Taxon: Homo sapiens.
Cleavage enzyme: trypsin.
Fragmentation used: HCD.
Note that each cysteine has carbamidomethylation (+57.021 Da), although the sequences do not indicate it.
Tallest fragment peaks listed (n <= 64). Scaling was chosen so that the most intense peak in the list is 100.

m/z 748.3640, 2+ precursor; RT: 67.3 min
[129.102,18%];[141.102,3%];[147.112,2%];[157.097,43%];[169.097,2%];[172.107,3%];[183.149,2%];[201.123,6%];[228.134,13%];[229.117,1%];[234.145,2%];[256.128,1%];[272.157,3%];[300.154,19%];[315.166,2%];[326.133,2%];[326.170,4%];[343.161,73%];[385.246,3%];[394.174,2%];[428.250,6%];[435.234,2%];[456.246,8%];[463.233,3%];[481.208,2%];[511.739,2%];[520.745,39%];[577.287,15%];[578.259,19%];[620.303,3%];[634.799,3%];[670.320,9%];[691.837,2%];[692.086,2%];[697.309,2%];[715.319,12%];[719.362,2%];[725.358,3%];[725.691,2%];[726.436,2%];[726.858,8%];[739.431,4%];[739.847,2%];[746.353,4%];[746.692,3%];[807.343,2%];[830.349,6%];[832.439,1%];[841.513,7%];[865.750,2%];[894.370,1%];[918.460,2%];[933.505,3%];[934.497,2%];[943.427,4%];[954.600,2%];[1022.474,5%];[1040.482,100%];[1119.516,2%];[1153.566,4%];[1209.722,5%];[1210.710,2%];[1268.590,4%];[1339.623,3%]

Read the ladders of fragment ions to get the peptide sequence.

Neutral mass 1494.713 Da (precursor m/z 748.3640, 2+).

From a start of water plus a proton (19.018), the y ions read from the C-terminal end:
y1 147.112: +128.094 = K
y2 234.145: +87.033 = S
y3 394.174: +160.029 = C(+57.02)
y4 481.208: +87.034 = S
y5 578.259: +97.051 = P
y6 715.319: +137.060 = H
y7 830.349: +115.030 = D
y8 943.427: +113.078 = L/I
y9 1040.482: +97.055 = P
y10 1153.566: +113.084 = L/I
y11 1268.590: +115.024 = D
y12 1339.623: +71.033 = A
Difference between MH+ and the last y ion: 156.10 = a gap that could be R, or G + V

The b-ion series, read from the N-terminus, with a start of 1.007 (one proton):
b? 157.097: +156.090 = a gap that could be R, or G + V
b? 228.134: +71.037 = A
b? 343.161: +115.027 = D
b? 456.246: +113.085 = L/I
b? 918.460: +462.214 = unidentified residues

These singly charged ions give only part of the sequence: [156.090 Da]ADLPLDHPSCSK. L = Leu or Ile.

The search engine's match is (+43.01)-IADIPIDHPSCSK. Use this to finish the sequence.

The gap of 156.090 is (+43.01)-I, calculated 156.090.
The whole peptide comes to 1494.714 Da, against 1494.713 measured.

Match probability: 0.99
Annotated peaks: {"147.112": "y1", "234.145": "y2", "394.174": "y3", "481.208": "y4", "578.259": "y5", "715.319": "y6", "830.349": "y7", "943.427": "y8", "1040.482": "y9", "520.745": "y9^2", "1153.566": "y10", "577.287": "y10^2", "1268.590": "y11", "634.799": "y11^2", "1339.623": "y12", "670.320": "y12^2", "157.097": "b1", "228.134": "b2", "343.161": "b3", "456.246": "b4", "918.460": "b8", "697.309": "y6-18", "1022.474": "y9-18", "511.739": "y9-18^2", "129.102": "a1", "315.166": "a3", "428.250": "a4", "739.847": "p-17^2", "201.123": "internal DI-28", "229.117": "internal DI", "300.154": "internal ADI", "326.170": "internal DIP", "463.233": "internal PIDH"}